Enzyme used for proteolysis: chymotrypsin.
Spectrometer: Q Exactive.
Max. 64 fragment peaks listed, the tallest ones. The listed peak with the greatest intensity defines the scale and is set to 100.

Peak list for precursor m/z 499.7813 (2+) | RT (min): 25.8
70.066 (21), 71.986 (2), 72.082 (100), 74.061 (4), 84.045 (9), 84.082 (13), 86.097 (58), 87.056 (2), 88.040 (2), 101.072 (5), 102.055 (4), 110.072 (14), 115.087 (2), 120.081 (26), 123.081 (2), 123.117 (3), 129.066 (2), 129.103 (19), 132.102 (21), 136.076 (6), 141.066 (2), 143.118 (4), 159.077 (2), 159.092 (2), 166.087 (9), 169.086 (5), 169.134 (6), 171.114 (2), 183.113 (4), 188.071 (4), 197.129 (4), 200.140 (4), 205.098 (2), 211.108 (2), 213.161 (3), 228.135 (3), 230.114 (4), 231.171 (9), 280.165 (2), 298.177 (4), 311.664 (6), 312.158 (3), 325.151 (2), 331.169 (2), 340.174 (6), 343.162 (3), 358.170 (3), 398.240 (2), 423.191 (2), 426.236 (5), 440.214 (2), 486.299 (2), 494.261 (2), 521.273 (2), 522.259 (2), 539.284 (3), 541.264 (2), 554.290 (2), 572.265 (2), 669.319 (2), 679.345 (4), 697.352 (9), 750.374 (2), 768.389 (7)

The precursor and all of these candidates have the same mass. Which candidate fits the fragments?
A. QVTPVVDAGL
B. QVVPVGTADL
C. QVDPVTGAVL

It's C: QVDPVTGAVL. For the b and y ions, the match counts are 3 for A, 2 for B and 8 for C.

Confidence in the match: 99%
Fragment assignments: imm. P = 70.066, imm. V = 72.082, imm. T = 74.061, imm. Q-NH3 = 84.045, imm. L/I = 86.097, imm. D = 88.040, a1 = 101.072, internal GA = 129.066, y1 = 132.102, internal TG-H2O = 141.066, internal AV-CO = 143.118, internal TG = 159.077, internal PV-CO = 169.134, internal AV = 171.114, internal PV = 197.129, a2 = 200.140, b2-NH3 = 211.108, y2-H2O = 213.161, b2 = 228.135, internal TGA = 230.114, y2 = 231.171, internal PVT-H2O = 280.165, internal PVT = 298.177, internal VDP = 312.158, b3-H2O = 325.151, b3 = 343.162, b4-NH3 = 423.191, internal PVTGA = 426.236, b4 = 440.214, b5-H2O = 521.273, b5-NH3 = 522.259, b5 = 539.284, b7-H2O = 679.345, b7 = 697.352, b8-H2O = 750.374, b8 = 768.389